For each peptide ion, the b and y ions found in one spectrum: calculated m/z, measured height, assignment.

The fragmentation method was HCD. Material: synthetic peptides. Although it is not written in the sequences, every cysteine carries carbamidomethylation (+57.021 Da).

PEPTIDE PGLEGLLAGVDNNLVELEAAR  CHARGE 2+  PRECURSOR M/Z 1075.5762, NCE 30
MZ=155.081|INT=16 (b2)
MZ=175.119|INT=9 (y1)
MZ=246.156|INT=6 (y2)
MZ=268.166|INT=31 (b3)
MZ=317.193|INT=20 (y3)
MZ=397.208|INT=53 (b4)
MZ=446.236|INT=12 (y4)
MZ=454.230|INT=19 (b5)
MZ=559.320|INT=19 (y5)
MZ=567.314|INT=60 (b6)
MZ=680.398|INT=42 (b7)
MZ=688.362|INT=26 (y6)
MZ=751.435|INT=38 (b8)
MZ=787.431|INT=14 (y7)
MZ=808.456|INT=10 (b9)
MZ=900.515|INT=8 (y8)
MZ=907.525|INT=12 (b10)
MZ=1014.558|INT=7 (y9)
MZ=1022.552|INT=10 (b11)
MZ=1128.601|INT=28 (y10)
MZ=1243.628|INT=41 (y11)
MZ=1342.696|INT=16 (y12)
MZ=1363.722|INT=3 (b14)
MZ=1399.718|INT=100 (y13)
MZ=1462.790|INT=5 (b15)
MZ=1470.755|INT=85 (y14)
MZ=1583.839|INT=51 (y15)
MZ=1591.833|INT=3 (b16)
MZ=1696.923|INT=8 (y16)
MZ=1753.944|INT=13 (y17)

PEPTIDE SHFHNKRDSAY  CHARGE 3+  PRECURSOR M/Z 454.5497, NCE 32
MZ=182.081|INT=81 (y1)
MZ=225.098|INT=100 (b2)
MZ=253.118|INT=5 (y2)
MZ=255.116|INT=4 (b4++)
MZ=312.138|INT=3 (b5++)
MZ=370.190|INT=2 (y6++)
MZ=372.167|INT=30 (b3)
MZ=427.212|INT=7 (y7++)
MZ=454.236|INT=3 (b7++)
MZ=495.741|INT=26 (y8++)
MZ=509.226|INT=7 (b4)
MZ=511.749|INT=12 (b8++)
MZ=555.265|INT=15 (b9++)
MZ=569.275|INT=47 (y9++)
MZ=590.784|INT=37 (b10++)
MZ=611.278|INT=10 (y5)
MZ=623.268|INT=3 (b5)
MZ=637.805|INT=7 (y10++)
MZ=739.373|INT=13 (y6)
MZ=853.416|INT=24 (y7)
MZ=990.475|INT=3 (y8)

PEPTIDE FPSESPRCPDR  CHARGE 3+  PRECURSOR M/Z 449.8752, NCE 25
MZ=175.119|INT=10 (y1)
MZ=245.128|INT=6 (b2)
MZ=332.160|INT=1 (b3)
MZ=387.199|INT=1 (y3)
MZ=400.695|INT=2 (y6++)
MZ=444.211|INT=13 (y7++)
MZ=461.203|INT=1 (b4)
MZ=508.733|INT=9 (y8++)
MZ=547.229|INT=1 (y4)
MZ=548.235|INT=1 (b5)
MZ=552.249|INT=94 (y9++)
MZ=587.253|INT=1 (b10++)
MZ=600.775|INT=100 (y10++)

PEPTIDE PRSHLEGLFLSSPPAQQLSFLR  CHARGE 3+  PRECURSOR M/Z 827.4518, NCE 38
MZ=175.119|INT=25 (y1)
MZ=254.161|INT=8 (b2)
MZ=288.203|INT=7 (y2)
MZ=296.172|INT=8 (b5++)
MZ=341.193|INT=4 (b3)
MZ=360.693|INT=16 (b6++)
MZ=389.204|INT=100 (b7++)
MZ=435.271|INT=4 (y3)
MZ=445.746|INT=61 (b8++)
MZ=446.256|INT=48 (y7++)
MZ=478.252|INT=27 (b4)
MZ=519.280|INT=30 (b9++)
MZ=522.303|INT=21 (y4)
MZ=530.301|INT=19 (y9++)
MZ=575.822|INT=8 (b10++)
MZ=578.827|INT=66 (y10++)
MZ=591.336|INT=15 (b5)
MZ=635.388|INT=16 (y5)
MZ=720.379|INT=19 (b6)
MZ=763.446|INT=23 (y6)
MZ=777.400|INT=32 (b7)
MZ=890.484|INT=42 (b8)
MZ=891.505|INT=45 (y7)
MZ=962.542|INT=25 (y8)
MZ=1037.553|INT=23 (b9)
MZ=1059.595|INT=73 (y9)
MZ=1150.637|INT=7 (b10)
MZ=1156.647|INT=74 (y10)
MZ=1243.679|INT=14 (y11)
MZ=1324.701|INT=6 (b12)
MZ=1330.711|INT=24 (y12)
MZ=1443.795|INT=4 (y13)

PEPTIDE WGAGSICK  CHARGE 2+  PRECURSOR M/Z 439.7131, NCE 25
MZ=147.113|INT=9 (y1)
MZ=244.108|INT=15 (b2)
MZ=307.143|INT=25 (y2)
MZ=315.145|INT=4 (b3)
MZ=420.228|INT=12 (y3)
MZ=507.260|INT=4 (y4)
MZ=564.281|INT=33 (y5)
MZ=572.283|INT=1 (b6)
MZ=635.318|INT=38 (y6)
MZ=692.340|INT=100 (y7)

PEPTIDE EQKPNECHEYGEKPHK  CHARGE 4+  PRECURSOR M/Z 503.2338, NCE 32
MZ=147.113|INT=43 (y1)
MZ=191.116|INT=9 (y3++)
MZ=255.163|INT=5 (y4++)
MZ=258.108|INT=8 (b2)
MZ=284.172|INT=19 (y2)
MZ=375.521|INT=5 (y9+++)
MZ=381.224|INT=88 (y3)
MZ=428.865|INT=24 (y10+++)
MZ=429.727|INT=20 (y7++)
MZ=509.319|INT=12 (y4)
MZ=542.244|INT=100 (y13+++)
MZ=562.778|INT=48 (y9++)
MZ=584.942|INT=43 (y14+++)
MZ=621.941|INT=74 (b15+++)
MZ=642.793|INT=19 (y10++)
MZ=695.383|INT=26 (y6)
MZ=707.314|INT=14 (y11++)
MZ=764.336|INT=28 (y12++)
MZ=812.862|INT=22 (y13++)
MZ=858.447|INT=24 (y7)
MZ=987.489|INT=6 (y8)

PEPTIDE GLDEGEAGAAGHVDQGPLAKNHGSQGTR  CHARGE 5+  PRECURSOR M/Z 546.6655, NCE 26
MZ=171.113|INT=36 (b2)
MZ=175.119|INT=4 (y1)
MZ=286.139|INT=17 (y8+++)
MZ=286.140|INT=17 (b3)
MZ=371.683|INT=2 (y7++)
MZ=415.182|INT=5 (b4)
MZ=422.562|INT=7 (y12+++)
MZ=428.705|INT=3 (y8++)
MZ=441.569|INT=5 (y13+++)
MZ=461.247|INT=3 (y4)
MZ=484.255|INT=6 (y14+++)
MZ=492.752|INT=3 (y9++)
MZ=528.271|INT=14 (y10++)
MZ=548.279|INT=6 (y5)
MZ=555.620|INT=4 (y16+++)
MZ=584.813|INT=4 (y11++)
MZ=601.307|INT=8 (y17+++)
MZ=605.300|INT=7 (y6)
MZ=620.314|INT=24 (y18+++)
MZ=633.339|INT=11 (y12++)
MZ=643.993|INT=40 (y19+++)
MZ=661.850|INT=7 (y13++)
MZ=667.672|INT=19 (y20+++)
MZ=686.679|INT=88 (y21+++)
MZ=710.358|INT=100 (y22+++)
MZ=725.879|INT=6 (y14++)
MZ=753.372|INT=12 (y23+++)
MZ=772.379|INT=62 (y24+++)
MZ=783.393|INT=6 (y15++)